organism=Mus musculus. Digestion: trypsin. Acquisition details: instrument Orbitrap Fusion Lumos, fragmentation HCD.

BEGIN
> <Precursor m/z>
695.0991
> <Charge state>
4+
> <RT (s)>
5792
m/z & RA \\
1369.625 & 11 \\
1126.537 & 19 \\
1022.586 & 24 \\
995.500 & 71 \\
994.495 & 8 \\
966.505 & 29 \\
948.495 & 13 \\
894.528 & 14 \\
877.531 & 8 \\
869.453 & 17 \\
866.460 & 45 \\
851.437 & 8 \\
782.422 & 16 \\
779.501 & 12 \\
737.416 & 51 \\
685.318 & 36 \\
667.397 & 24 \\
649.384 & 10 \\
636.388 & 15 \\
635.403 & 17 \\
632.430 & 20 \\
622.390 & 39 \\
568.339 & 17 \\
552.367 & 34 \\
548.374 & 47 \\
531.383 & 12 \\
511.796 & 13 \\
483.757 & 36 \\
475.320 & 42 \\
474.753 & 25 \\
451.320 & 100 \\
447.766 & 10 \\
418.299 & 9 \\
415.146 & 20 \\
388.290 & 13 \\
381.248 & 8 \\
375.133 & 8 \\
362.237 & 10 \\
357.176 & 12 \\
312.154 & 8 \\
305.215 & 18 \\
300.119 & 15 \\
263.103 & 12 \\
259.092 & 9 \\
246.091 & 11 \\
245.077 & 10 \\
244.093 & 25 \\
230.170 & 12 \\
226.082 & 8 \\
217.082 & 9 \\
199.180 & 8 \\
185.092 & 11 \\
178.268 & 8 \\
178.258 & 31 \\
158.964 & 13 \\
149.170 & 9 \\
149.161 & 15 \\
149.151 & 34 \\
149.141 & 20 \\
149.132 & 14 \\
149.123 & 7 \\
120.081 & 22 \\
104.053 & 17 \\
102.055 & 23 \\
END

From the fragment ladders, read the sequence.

The precursor at m/z 695.0991 with charge 4+ has a neutral mass of 2776.367 Da.

y ions, from the C-terminus, starting at water plus a proton (19.018):
y1 451.320: +432.302 = K(+304.21)
y2 552.367: +101.047 = T
y3 667.397: +115.030 = D
y4 782.422: +115.025 = D
y5 869.453: +87.031 = S
y6 966.505: +97.052 = P
Interval from the last y ion to the full peptide (MH+): 1810.87 = an unassigned stretch

Stepping through the b ions from the N-terminus, beginning from a proton (1.007):
b1 362.237: +361.230 = G with the terminal +304.21
b2 475.320: +113.083 = L/I
b3 622.390: +147.070 = F
b4 737.416: +115.026 = D
b5 866.460: +129.044 = E
b6 995.500: +129.040 = E
b7 1126.537: +131.037 = M
b9 1369.625: +243.088 = maybe D + Q, or E + N, or G + W; order not shown

b 1369.625 plus y 966.505 differs from the neutral mass plus two protons by 442.25 = an unassigned stretch

Reading, N- to C-terminus: [+304.2071]-GLFDEEM<gap 243.088><gap 442.25>PSDDTK[+304.2071] (unresolved stretches are given as masses). Mass does not tell L from I, so L stands for either.

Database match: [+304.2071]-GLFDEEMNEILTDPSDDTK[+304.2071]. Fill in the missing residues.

NE weighs 243.086, for the gap of 243.088.
ILTD weighs 442.243, for the gap of 442.25.
Total: 2776.361 Da calculated, 2776.367 Da from the precursor.

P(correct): 0.99
Assigned peaks: imm(E) = 102.055; imm(M) = 104.053; imm(F) = 120.081; internal PS = 185.092; internal TD = 217.082; internal NE-H2O = 226.082; internal NE = 244.093; internal DE = 245.077; internal MN = 246.091; internal EE = 259.092; internal FD = 263.103; internal DPS = 300.119; cleaved tag = 305.215; internal NEI = 357.176; b1 = 362.237; internal EMN = 375.133; internal DPSD = 415.146; y1 = 451.320; y6-H2O++ = 474.753; b2 = 475.320; y6++ = 483.757; y2 = 552.367; b3 = 622.390; y3-H2O = 649.384; y3 = 667.397; b4 = 737.416; y4 = 782.422; y5-H2O = 851.437; b5 = 866.460; y5 = 869.453; y6-H2O = 948.495; y6 = 966.505; b6 = 995.500; b7 = 1126.537; b9 = 1369.625
Likely interfering peptide: [+304.2071]-ILTFDQLALESPK[+304.2071] [z=3] - b2 = 531.383; y2 = 548.374; b3 = 632.430; y3 = 635.403; b4 = 779.501; y5 = 877.531; b5 = 894.528; b6 = 1022.586